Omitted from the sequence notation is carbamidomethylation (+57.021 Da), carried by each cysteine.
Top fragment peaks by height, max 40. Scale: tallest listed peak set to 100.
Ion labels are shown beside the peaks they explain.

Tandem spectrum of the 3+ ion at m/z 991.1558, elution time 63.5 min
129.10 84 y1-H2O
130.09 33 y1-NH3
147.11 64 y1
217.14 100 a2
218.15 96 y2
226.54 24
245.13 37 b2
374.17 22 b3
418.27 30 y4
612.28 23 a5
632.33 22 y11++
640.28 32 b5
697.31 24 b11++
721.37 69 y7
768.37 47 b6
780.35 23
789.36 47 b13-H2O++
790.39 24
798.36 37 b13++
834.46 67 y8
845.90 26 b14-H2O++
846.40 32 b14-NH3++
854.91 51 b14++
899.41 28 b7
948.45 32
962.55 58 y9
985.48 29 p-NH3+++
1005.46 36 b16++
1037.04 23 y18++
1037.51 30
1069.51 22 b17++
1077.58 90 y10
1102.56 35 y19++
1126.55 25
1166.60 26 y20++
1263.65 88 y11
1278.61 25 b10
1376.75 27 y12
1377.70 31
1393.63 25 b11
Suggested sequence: MIEEHKMHLEDTTLWDKISSETVAK, 0.99
Intensity explained: 88%; Backbone bonds with an ion: 16 of 24; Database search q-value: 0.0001; Protein match: ABC-type dipeptide/oligopeptide/nickel transport system, permease component (Ferpe_1460, H9UDD6); Residues: 534-558; Organism: Fervidobacterium pennivorans; Residues whose order the peaks leave open: M1-I2, E4-H5, H8-E10, S19-E21, T22-V23

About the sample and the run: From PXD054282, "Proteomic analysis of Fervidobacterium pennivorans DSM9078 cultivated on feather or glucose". The origin of the sample is Fervidobacterium pennivorans DSM 9078. The sample: strain: DSM 9078; genome: CP003260. Enzyme: trypsin. Instrument used: Orbitrap Exploris 480.